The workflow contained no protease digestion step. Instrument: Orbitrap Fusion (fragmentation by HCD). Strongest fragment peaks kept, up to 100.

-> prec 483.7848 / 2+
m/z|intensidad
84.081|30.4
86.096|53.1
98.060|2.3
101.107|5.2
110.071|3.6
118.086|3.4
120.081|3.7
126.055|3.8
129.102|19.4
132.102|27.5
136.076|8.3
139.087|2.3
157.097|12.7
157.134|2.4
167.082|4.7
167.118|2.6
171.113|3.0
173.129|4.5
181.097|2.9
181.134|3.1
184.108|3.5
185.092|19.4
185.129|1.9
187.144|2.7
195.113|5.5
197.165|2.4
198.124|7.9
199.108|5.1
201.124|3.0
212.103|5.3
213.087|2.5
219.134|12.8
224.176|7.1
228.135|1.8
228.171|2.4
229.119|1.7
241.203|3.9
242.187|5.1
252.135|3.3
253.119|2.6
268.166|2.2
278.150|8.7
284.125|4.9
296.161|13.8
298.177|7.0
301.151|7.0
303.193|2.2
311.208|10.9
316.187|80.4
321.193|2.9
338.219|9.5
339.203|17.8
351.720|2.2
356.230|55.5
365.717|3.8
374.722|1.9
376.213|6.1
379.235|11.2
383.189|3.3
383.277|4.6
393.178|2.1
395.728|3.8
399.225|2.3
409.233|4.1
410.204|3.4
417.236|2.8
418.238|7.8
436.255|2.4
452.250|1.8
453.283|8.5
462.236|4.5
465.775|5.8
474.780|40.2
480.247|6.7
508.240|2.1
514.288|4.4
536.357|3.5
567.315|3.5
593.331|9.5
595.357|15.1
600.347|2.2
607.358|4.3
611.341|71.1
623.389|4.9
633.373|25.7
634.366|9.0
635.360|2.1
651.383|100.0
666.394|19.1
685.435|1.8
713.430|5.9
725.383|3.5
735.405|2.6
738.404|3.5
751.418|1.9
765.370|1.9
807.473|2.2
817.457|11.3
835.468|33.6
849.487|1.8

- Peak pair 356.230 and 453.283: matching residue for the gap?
  Spacing 97.053 -> proline (P), residue mass 97.053.

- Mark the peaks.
    132.102 y_1 +I
  219.134 y_2 +S
  316.187 y_3 +P
  417.236 y_4 +T
  514.288 y_5 +P
  611.341 y_6 +P
  725.383 y_7 +N
  242.187 b_2 +KL
  356.230 b_3 +N
  453.283 b_4 +P
  651.383 b_6 +PT
  374.722 b_7++ +P
  835.468 b_8 +S
  418.238 b_8++
  201.124 y_2-H2O
  298.177 y_3-H2O
  399.225 y_4-H2O
  593.331 y_6-H2O
  224.176 b_2-H2O
  338.219 b_3-H2O
  339.203 b_3-NH3
  436.255 b_4-NH3
  633.373 b_6-H2O
  365.717 b_7-H2O++
  817.457 b_8-H2O
  409.233 b_8-H2O++
  101.107 a_1
  623.389 a_6
  807.473 a_8
  474.780 p-H2O++
  157.097 int. PS-CO
  167.082 int. PS-H2O
  167.118 int. PP-CO
  171.113 int. PT-CO
  181.097 int. PT-H2O
  184.108 int. NP-CO
  185.092 int. PS
  195.113 int. PP
  199.108 int. PT
  212.103 int. NP
  228.135 int. LN
  278.150 int. PPT-H2O
  296.161 int. PPT
  410.204 int. NPPT
  480.247 int. PPTPS
  84.081 Imm-K-NH3
  86.096 Imm-L/I

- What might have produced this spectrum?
  KLNPPTPSI
Chance of being right: 99%

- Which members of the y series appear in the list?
  y1, y2, y3, y4, y5, y6 and y7.

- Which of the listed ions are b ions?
  b2, b3, b4, b6, b7 and b8.

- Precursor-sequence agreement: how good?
  The mass error is +0.5 ppm, as the calculated m/z is 483.7846.